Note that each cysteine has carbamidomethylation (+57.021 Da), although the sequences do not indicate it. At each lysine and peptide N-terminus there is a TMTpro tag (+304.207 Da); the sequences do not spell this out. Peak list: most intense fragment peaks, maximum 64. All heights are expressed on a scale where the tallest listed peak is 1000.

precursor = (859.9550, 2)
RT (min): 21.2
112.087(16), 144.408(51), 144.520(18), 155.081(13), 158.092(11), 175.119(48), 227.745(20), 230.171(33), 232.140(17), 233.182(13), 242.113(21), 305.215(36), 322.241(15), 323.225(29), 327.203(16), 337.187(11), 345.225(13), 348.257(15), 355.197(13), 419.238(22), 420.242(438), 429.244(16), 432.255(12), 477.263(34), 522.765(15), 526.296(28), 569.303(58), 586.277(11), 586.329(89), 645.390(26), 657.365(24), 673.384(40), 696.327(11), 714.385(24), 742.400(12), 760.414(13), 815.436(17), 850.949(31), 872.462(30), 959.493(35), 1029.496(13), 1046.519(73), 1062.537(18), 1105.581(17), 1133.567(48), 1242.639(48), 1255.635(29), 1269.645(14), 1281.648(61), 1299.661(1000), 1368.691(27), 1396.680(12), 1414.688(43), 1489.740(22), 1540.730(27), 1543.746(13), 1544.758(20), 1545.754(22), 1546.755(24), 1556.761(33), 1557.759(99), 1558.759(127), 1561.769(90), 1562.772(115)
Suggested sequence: N(deam)GPVSSGTGAPGSLGR
Match confidence: firm, 99%
Competing matches: none found
Formula: C65[13C]7H120N20[15N]2O26
Monoisotopic mass: 1717.8920 Da
Error: +2.0 ppm
Matched intensity: 70%
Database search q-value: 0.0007
Protein match: G protein-regulated inducer of neurite outgrowth 1 (GPRIN1, Q7Z2K8)
Residues: 329-344
Precursor neutral mass: 1717.895 Da
Peak annotations: 112.09 is immonium R-NH3; 155.08 is GP internal; 158.09 is y1-NH3; 175.12 is y1; 232.14 is y2; 242.11 is PGS internal; 305.22 is cleaved tag; 345.23 is y3; 355.20 is PGSL internal; 420.24 is b1; 432.26 is y4; 477.26 is b2; 569.30 is y6-NH3; 586.33 is y6; 645.39 is a4; 657.37 is y7; 673.38 is b4; 714.39 is y8; 742.40 is b5-H2O; 760.41 is b5; 815.44 is y9; 850.95 is precursor-H2O²⁺; 872.46 is y10; 959.49 is y11; 1029.50 is y12-NH3; 1046.52 is y12; 1062.54 is b9; 1105.58 is a10; 1133.57 is b10; 1242.64 is y14; 1269.65 is b12-H2O; 1281.65 is y15-H2O; 1299.66 is y15

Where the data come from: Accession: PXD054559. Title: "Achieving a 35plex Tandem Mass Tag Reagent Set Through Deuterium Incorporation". Sample source (organism): Homo sapiens. The sample: material: cells. Digestion was done with trypsin. How were the ions fragmented? By HCD.